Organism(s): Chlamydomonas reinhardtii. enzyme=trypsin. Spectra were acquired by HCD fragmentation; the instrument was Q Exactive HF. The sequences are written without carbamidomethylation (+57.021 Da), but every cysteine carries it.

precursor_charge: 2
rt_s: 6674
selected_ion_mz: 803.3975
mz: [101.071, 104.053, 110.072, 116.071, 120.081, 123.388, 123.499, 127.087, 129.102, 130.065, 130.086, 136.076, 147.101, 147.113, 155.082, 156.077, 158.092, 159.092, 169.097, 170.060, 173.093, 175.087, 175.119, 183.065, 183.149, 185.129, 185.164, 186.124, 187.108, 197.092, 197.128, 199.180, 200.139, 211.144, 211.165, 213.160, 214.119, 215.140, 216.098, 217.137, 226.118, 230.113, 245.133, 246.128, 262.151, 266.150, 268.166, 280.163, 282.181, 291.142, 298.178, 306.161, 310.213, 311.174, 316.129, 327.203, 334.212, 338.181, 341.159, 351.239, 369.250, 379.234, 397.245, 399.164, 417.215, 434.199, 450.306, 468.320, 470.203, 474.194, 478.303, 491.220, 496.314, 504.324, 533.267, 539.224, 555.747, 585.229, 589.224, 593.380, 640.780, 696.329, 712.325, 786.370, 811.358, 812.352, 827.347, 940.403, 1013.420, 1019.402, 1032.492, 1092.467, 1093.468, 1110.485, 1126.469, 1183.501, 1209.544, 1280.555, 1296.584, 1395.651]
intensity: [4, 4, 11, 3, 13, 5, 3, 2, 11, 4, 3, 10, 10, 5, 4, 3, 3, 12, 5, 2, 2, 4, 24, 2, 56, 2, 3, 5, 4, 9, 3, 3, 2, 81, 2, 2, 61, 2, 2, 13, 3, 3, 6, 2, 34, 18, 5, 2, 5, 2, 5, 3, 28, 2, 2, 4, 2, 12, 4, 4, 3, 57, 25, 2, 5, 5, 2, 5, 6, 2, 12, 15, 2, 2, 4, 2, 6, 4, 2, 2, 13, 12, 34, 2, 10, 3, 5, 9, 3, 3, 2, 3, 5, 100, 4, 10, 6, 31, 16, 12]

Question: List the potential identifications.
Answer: PLVSVPWDGTSEYR
Estimated confidence: 0.99

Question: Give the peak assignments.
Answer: {"imm. Y": 136.076, "y1-NH3": 158.092, "imm. W": 159.092, "int(VS-H2O)": 169.097, "y1": 175.119, "a2": 183.149, "int(LV-CO)": 185.164, "int(VS)": 187.108, "int(VP)": 197.128, "b2": 211.144, "int(LV)": 213.160, "b3": 310.213, "y2": 338.181, "a4": 369.250, "b4-H2O": 379.234, "b4": 397.245, "int(PWD)": 399.164, "a5": 468.320, "b5-H2O": 478.303, "b5": 496.314, "y9 2+": 555.747, "y6": 712.325, "y7": 827.347, "y9-H2O": 1092.467, "y9-NH3": 1093.468, "y9": 1110.485, "y10": 1209.544, "y11": 1296.584, "y12": 1395.651}

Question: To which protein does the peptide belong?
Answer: Uncharacterized protein (CHLRE_17g724400v5, A8J6L0), residues 180 to 193.

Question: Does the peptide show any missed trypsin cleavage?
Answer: No site was missed.

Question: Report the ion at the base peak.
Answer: The signal at m/z 1110.485 corresponds to y9, namely the last 9 residues (PWDGTSEYR), charge 1+.